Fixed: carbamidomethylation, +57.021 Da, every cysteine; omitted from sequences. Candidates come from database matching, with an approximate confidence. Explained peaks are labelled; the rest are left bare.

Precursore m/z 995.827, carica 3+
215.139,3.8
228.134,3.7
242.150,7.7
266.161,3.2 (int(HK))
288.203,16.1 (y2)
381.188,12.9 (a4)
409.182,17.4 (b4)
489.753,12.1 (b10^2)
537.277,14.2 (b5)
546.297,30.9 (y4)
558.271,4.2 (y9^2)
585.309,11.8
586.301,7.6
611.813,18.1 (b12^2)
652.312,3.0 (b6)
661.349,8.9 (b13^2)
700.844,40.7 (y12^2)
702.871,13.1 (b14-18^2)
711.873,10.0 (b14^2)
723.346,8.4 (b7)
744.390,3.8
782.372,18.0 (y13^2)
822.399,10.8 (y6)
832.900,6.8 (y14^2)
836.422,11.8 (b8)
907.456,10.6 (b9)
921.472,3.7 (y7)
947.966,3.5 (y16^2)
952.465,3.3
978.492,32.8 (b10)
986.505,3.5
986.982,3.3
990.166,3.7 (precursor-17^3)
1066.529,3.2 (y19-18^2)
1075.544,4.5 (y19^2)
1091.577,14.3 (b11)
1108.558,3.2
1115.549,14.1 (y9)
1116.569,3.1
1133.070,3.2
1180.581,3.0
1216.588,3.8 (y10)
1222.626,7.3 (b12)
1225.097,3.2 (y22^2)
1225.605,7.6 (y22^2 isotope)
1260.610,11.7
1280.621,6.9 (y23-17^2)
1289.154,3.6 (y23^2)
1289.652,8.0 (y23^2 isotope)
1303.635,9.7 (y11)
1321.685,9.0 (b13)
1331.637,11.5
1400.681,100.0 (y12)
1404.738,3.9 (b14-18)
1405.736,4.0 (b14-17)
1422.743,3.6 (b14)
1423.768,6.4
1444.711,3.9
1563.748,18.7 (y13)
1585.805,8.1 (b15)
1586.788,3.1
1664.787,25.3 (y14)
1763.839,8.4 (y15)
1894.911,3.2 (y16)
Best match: AEAHKDALAALMVTYPSTHGVFEEEIR [high, 99%]
Molecular formula: C132H205N35O42S; Bonds covered: 19 of 26; Protein: Glycine dehydrogenase (decarboxylating) (gcvP, Q1D7X2); Location: 642-668; Organism: Myxococcus xanthus; Precursor neutral mass: 2984.459 Da; Order not shown by the fragments: A1-H4, H19-G20, F22-E23, I26-R27

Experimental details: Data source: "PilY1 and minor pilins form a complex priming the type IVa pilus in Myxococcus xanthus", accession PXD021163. The sample comes from Myxococcus xanthus DK 1622. The sample: strain: DK1622 derivative. Digested with trypsin. The peptides were measured on Q Exactive.